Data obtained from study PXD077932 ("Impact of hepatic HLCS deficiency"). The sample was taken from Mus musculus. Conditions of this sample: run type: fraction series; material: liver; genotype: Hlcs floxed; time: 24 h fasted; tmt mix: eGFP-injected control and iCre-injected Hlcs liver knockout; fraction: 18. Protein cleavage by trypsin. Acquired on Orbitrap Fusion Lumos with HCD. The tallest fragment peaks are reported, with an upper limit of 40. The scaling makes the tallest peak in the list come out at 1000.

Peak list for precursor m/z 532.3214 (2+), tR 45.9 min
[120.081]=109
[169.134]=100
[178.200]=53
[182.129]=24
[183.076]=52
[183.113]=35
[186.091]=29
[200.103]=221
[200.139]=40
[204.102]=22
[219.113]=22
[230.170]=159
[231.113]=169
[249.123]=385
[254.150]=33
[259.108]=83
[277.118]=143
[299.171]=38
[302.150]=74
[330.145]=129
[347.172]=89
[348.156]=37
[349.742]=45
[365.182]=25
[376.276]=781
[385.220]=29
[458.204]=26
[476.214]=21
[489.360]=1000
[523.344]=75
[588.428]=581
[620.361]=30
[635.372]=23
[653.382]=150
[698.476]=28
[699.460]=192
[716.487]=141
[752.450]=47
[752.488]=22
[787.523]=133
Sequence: EFAQVIK[+229.1629] (prob. 99%)
Modifications: a TMT 6/10/11-plex tag on K7
Elemental formula: C47[13C]4H83N10[15N]O13
Calculated mass: 1062.6276 Da
Precursor error: +0.6 ppm
Intensity explained: 80%
Bonds covered: 5 of 6
Organism: Mus musculus
Neutral mass: 1062.628 Da
Order taken from the database: E1-F2
Interpreted peaks: 376.276 [y1] | 489.360 [y2] | 588.428 [y3] | 716.487 [y4] | 787.523 [y5] | 277.118 [b2] | 348.156 [b3] | 476.214 [b4] | 698.476 [y4-H2O] | 699.460 [y4-NH3] | 259.108 [b2-H2O] | 330.145 [b3-H2O] | 458.204 [b4-H2O] | 249.123 [a2] | 200.103 [AQ internal] | 219.113 [FA internal] | 299.171 [AQV internal] | 347.172 [FAQ internal] | 120.081 [imm. F] | 230.170 [whole tag]